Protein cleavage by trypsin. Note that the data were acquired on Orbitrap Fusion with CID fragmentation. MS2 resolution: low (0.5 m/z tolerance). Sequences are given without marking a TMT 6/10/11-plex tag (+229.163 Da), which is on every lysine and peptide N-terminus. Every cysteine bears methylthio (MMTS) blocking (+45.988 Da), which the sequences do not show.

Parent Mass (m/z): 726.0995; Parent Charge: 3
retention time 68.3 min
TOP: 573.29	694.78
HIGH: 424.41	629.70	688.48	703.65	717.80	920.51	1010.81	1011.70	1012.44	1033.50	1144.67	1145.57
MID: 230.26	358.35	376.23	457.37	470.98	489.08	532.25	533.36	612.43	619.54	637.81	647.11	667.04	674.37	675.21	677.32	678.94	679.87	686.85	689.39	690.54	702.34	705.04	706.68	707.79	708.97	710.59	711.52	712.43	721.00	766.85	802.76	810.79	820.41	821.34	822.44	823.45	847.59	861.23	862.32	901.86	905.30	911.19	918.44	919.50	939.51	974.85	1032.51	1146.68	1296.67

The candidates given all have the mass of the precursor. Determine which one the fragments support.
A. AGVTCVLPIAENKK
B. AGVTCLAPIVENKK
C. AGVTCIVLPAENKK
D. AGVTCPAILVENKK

Answer: C (AGVTCIVLPAENKK).

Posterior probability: 99%
Labelled peaks:
ion	m/z
y6^2	573.29
y7^2	629.70
y3^2	424.41
y6	1144.67
y1	376.23
b7	919.50
y8^2	678.94
b6	820.41
b8	1032.51
y3	847.59
b6 isotope	821.34
y4^2	489.08
b3	457.37